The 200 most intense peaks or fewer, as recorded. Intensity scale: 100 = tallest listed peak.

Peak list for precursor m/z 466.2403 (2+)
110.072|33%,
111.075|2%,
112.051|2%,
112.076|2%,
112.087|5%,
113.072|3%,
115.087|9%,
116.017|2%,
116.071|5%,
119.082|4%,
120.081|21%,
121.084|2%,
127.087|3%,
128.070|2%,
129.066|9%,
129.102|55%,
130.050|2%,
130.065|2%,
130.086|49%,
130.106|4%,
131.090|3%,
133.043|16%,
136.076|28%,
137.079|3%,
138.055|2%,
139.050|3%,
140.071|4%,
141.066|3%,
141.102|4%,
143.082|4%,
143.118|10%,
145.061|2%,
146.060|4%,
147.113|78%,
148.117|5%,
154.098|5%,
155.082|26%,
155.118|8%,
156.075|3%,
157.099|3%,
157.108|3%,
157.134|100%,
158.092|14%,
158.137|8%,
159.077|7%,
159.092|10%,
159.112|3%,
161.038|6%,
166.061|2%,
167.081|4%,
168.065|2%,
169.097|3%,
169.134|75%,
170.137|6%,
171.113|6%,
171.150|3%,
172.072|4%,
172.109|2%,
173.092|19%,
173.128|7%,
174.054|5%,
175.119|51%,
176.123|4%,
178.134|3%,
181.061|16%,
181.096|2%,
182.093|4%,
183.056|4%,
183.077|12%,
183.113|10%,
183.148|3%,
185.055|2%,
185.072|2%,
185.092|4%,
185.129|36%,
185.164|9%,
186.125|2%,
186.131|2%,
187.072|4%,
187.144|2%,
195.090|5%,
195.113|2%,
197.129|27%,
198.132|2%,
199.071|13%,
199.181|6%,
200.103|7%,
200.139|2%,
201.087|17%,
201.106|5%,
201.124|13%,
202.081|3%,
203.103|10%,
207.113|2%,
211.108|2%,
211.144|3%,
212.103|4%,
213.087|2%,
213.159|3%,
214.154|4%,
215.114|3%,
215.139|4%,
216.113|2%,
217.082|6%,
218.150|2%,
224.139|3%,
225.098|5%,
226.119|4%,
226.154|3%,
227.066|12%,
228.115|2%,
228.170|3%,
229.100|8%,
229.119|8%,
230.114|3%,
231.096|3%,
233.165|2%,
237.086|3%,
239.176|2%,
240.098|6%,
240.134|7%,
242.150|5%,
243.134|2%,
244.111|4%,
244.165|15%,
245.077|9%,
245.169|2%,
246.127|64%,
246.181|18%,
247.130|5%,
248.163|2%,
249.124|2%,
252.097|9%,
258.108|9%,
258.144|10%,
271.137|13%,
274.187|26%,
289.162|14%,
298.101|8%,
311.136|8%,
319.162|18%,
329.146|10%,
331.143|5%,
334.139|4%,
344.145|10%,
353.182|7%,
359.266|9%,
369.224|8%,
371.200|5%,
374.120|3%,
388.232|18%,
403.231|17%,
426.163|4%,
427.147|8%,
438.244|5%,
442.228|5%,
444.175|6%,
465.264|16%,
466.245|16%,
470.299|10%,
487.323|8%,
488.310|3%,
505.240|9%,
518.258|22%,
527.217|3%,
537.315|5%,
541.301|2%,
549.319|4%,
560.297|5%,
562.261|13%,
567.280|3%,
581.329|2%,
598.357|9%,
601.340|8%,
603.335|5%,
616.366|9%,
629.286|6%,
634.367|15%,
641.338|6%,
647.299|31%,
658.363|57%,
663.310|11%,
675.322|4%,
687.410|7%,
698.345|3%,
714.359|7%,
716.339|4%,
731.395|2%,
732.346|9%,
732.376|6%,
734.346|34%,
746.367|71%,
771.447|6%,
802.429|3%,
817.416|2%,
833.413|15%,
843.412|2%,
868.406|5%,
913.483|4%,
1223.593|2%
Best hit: EDAEQLVK, 99%
Modified residues: none; Elemental formula: C39H66N10O16; Calculated monoisotopic mass: 930.4658 Da; Precursor error: +0.2 ppm; Intensity explained: 17%; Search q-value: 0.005; Order taken from the database: none
Assignments:
ion	m/z
y1	147.113
y2	246.181
y3	359.266
y4	487.323
y4++	244.165
y5	616.366
y6	687.410
y7	802.429
b2	245.077
y1-H2O	129.102
y1-NH3	130.086
y2-H2O	228.170
y4-NH3	470.299
y5-H2O	598.357
b2-H2O	227.066
b3-H2O	298.101
b4-H2O	427.147
a2	217.082
y1-NH3 M+1	131.090
y1 M+1	148.117

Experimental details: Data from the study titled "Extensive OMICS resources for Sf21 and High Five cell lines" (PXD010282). Organisms in this study: Spodoptera frugiperda and Trichoplusia ni. Sample details: strain: Sf21; material: cells; extract: tryptic peptides, high pH reversed-phase prefractionated; method: MaxQuant Andromeda peak list, HCD FTMS. For digestion, trypsin was used. The peak lists were processed by MaxQuant, which moves fragments of known charge to their 1+ m/z.